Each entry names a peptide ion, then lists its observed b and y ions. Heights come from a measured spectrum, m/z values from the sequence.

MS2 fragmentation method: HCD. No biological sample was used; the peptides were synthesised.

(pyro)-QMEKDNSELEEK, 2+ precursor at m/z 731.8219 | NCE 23
(147.113 52) y1
(276.155 100) y2
(405.198 34) y3
(518.282 45) y4
(546.264 62) y9++
(610.786 44) y10++
(615.244 48) b5
(647.325 16) y5
(734.357 26) y6
(848.400 41) y7
(945.362 32) b8
(963.427 88) y8
(1058.446 17) b9
(1187.489 63) b10
(1316.531 42) b11

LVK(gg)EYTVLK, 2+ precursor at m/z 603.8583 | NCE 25
(147.113 16) y1
(213.160 30) b2
(260.197 14) y2
(359.265 4) y3
(455.298 20) b3
(460.313 8) y4
(497.782 82) y7++
(547.316 50) y8++
(584.340 5) b4
(623.376 14) y5
(747.404 3) b5
(752.419 44) y6
(848.451 8) b6
(947.520 11) b7
(994.557 100) y7
(1060.604 11) b8
(1093.625 7) y8

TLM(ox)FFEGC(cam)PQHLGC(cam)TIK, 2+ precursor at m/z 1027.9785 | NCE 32
(147.113 11) y1
(215.139 20) b2
(260.197 9) y2
(361.245 11) y3
(362.174 42) b3
(509.243 18) b4
(521.275 11) y4
(578.297 46) y5
(635.805 7) y11++
(656.311 12) b5
(691.381 29) y6
(700.326 4) y12++
(773.861 10) y13++
(785.354 7) b6
(828.440 25) y7
(847.395 17) y14++
(920.913 21) y15++
(956.498 2) y8
(1053.551 100) y9
(1213.582 16) y10
(1270.603 62) y11
(1399.646 31) y12
(1546.714 16) y13
(1693.782 4) y14

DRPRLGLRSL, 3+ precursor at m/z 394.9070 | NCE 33
(132.102 12) y1
(219.134 8) y2
(263.148 17) b4++
(272.135 20) b2
(273.174 2) y5++
(348.201 6) b6++
(375.235 27) y3
(407.767 3) y7++
(456.293 100) y8++
(482.794 1) b8++
(488.319 10) y4
(545.341 42) y5
(658.425 12) y6

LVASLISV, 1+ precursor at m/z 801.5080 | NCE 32
(205.118 16) y2
(213.160 67) b2
(284.197 40) b3
(318.202 12) y3
(371.229 90) b4
(431.286 2) y4
(484.313 100) b5
(597.397 13) b6
(684.429 5) b7

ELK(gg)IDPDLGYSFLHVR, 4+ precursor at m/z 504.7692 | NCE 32
(175.119 18) y1
(206.127 8) y3++
(243.140 5) b3++
(262.669 8) y4++
(274.187 21) y2
(336.203 12) y5++
(364.538 2) y9+++
(379.719 31) y6++
(411.246 74) y3
(435.231 51) y11+++
(461.251 26) y7++
(473.574 1) y12+++
(485.272 29) b3
(489.761 91) y8++
(524.330 53) y4
(546.303 39) y9++
(598.356 6) b4
(603.817 21) y10++
(652.343 34) y11++
(671.399 44) y5
(709.857 4) y12++
(713.383 10) b5
(758.431 100) y6
(921.494 21) y7
(925.463 10) b7
(978.516 45) y8
(1091.600 9) y9
(1206.627 7) y10